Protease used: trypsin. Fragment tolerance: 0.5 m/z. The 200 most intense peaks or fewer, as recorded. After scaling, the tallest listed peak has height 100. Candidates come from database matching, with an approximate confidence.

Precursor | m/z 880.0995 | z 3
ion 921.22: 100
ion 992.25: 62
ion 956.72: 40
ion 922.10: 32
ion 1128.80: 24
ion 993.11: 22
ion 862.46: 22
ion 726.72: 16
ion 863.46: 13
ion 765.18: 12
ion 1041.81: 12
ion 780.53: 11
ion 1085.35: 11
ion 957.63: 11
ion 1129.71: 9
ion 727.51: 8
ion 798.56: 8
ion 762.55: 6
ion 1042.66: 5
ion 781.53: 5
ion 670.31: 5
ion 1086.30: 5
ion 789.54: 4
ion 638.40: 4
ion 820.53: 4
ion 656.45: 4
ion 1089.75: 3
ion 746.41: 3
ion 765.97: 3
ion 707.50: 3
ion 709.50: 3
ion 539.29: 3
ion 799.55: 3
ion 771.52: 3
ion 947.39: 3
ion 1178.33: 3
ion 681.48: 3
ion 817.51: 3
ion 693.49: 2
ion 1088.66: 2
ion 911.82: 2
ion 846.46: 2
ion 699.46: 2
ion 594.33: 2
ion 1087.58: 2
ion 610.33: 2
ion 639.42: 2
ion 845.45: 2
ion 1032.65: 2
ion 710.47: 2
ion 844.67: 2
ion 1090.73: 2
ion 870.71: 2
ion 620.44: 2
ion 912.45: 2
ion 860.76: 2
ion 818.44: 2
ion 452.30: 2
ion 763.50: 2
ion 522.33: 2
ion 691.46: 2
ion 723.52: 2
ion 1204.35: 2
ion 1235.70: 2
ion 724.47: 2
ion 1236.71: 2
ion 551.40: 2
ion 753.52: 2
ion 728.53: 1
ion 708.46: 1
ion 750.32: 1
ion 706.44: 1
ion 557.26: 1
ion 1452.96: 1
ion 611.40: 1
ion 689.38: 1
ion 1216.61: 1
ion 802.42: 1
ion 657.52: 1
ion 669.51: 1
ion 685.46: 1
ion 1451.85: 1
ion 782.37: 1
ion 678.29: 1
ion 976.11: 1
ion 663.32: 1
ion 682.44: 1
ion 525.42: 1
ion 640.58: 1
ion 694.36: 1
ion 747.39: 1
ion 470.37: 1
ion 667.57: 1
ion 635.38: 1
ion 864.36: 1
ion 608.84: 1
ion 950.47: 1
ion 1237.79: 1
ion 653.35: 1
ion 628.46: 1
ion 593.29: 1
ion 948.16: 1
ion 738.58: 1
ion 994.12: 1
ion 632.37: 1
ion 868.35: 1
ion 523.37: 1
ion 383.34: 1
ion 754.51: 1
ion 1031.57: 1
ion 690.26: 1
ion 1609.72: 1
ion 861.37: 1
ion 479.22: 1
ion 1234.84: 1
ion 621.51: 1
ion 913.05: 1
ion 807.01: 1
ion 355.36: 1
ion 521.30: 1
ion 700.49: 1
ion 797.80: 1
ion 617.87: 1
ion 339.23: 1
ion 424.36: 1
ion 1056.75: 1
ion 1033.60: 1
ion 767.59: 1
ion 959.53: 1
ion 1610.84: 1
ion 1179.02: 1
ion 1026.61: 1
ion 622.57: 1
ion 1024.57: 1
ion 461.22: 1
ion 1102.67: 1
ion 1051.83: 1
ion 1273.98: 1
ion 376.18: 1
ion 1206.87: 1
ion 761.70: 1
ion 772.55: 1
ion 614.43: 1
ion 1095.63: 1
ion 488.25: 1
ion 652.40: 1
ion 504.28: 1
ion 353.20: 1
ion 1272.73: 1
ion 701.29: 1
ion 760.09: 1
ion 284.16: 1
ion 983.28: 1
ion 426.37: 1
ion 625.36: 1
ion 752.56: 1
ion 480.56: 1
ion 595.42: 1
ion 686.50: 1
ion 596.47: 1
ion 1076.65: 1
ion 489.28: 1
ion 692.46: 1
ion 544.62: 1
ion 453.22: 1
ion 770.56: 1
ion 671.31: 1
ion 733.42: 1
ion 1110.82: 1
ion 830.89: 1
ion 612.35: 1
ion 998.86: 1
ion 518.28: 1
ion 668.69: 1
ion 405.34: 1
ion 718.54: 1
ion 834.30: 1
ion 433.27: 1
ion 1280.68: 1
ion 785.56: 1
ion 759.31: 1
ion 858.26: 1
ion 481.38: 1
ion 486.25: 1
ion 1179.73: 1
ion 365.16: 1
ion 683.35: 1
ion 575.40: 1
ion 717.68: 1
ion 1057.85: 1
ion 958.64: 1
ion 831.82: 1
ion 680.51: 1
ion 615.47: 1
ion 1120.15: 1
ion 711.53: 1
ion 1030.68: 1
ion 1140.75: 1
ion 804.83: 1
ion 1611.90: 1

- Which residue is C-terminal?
  It is arginine (R).

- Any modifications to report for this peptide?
  None to report.

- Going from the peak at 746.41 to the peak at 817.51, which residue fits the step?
  A residue mass of 71.04, that of alanine (A), matches the observed gap of 71.10.

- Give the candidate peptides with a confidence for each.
  LGLVSSVAAPPEGEDEKAAAGGGGGGGDGR - 90%

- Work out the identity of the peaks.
  539.29	b6-H2O
656.45	b7
657.52	b7+i
699.46	a8
709.50	b8-H2O
710.47	b8-H2O+i
746.41	y10
747.39	y10+i
780.53	b9-H2O
781.53	b9-H2O+i
798.56	b9
799.55	b9+i
817.51	y11
818.44	y11+i
921.22	y21²⁺
956.72	y22²⁺
992.25	y23²⁺
1041.81	y24²⁺
1085.35	y25²⁺
1087.58	y14
1089.75	b25²⁺
1128.80	y26²⁺
1178.33	y27²⁺

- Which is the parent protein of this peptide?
  Uncharacterized protein (CHLRE_10g463150v5, A0A2K3DC00), residues 260 to 289.

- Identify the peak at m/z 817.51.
  m/z 817.51 is due to y11, that is, the last 11 residues (AGGGGGGGDGR), charge 1+.

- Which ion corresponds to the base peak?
  m/z 921.22 is due to y21²⁺, that is, the last 21 residues (PPEGEDEKAAAGGGGGGGDGR), charge 2+.

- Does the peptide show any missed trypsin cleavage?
  The sequence shows 1: after K17.